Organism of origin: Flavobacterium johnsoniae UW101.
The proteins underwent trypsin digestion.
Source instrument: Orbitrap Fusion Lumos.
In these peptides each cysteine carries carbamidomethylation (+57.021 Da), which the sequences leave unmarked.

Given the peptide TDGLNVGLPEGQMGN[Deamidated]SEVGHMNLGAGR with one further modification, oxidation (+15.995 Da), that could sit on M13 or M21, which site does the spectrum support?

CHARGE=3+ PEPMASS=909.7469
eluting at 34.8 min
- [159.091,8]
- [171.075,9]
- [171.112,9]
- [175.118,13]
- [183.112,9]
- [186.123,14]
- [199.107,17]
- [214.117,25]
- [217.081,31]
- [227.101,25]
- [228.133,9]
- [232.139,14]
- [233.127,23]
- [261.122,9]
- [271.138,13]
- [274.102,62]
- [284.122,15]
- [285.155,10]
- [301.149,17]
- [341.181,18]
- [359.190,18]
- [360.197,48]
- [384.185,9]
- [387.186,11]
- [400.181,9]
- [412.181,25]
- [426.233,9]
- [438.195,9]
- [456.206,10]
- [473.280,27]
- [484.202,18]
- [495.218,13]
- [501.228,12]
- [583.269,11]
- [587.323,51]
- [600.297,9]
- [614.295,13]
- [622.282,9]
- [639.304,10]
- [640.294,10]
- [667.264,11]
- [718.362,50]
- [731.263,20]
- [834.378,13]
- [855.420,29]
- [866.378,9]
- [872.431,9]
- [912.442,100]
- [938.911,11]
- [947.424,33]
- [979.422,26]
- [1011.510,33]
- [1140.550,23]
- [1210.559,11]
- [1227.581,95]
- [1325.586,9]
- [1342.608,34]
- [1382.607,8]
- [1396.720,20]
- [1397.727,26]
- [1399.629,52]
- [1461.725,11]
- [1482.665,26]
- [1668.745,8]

When tested against y7 at 718.362, y9 at 912.442 and y14 at 1399.629, the placement at M13 holds and the placement at M21 does not. The peptide is TDGLNVGLPEGQM[Oxidation]GN[Deamidated]SEVGHMNLGAGR; the site is M13.

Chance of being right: 0.98
Fragment ions:
int GL 171.11
y1 175.12
int NV-CO 186.12
int PE-CO 199.11
int NV 214.12
b2 217.08
int PE 227.10
int LN 228.13
y2 232.14
int NVG 271.14
b3 274.10
int PEG 284.12
int GLN 285.16
a4 359.19
y4 360.20
b4 387.19
int DGLN 400.18
int PEGQ 412.18
y5 473.28
b5-NH3 484.20
b5 501.23
b6-NH3 583.27
y6 587.32
b6 600.30
y12++ 614.30
b7-H2O 639.30
b7-NH3 640.29
y7 718.36
y17-CH4SO++ 834.38
y8 855.42
y17++ 866.38
y9 912.44
y19-CH4SO++ 947.42
y19++ 979.42
y10 1011.51
y11 1140.55
y12-NH3 1210.56
y12 1227.58
y13-NH3 1325.59
y13 1342.61
y14-NH3 1382.61
y14 1399.63
y15-CH4SO 1482.67